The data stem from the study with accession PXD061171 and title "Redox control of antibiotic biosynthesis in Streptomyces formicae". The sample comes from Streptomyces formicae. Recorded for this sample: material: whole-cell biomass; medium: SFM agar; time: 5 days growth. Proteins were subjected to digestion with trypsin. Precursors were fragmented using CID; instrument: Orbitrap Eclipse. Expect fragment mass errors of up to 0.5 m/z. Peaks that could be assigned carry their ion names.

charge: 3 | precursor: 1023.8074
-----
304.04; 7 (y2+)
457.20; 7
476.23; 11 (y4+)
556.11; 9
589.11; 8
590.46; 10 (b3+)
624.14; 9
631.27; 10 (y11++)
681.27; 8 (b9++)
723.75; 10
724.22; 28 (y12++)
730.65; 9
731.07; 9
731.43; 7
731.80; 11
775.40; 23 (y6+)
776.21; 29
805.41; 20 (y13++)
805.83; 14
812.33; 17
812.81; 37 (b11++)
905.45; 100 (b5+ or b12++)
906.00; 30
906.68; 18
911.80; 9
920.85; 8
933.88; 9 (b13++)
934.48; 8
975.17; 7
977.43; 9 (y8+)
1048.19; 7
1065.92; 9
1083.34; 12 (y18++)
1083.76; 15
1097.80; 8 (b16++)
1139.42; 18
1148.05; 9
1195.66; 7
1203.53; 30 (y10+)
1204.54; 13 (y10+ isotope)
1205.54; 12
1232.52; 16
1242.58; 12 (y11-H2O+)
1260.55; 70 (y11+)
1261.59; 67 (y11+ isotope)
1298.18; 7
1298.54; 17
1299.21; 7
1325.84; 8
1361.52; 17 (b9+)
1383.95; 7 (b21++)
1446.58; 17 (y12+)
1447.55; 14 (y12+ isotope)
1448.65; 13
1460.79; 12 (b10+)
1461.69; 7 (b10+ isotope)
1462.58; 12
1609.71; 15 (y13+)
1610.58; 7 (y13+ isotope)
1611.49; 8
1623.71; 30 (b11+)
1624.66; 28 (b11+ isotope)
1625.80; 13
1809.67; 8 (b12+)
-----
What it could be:
- [TMTpro]-ADVWEPDEDVYWGPETTWLGDER (99%)
Elemental formula: C133[13C]7H194N30[15N]2O46; Matched intensity: 62%; Bond coverage: 12 of 22; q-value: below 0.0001; Neutral mass: 3068.400 Da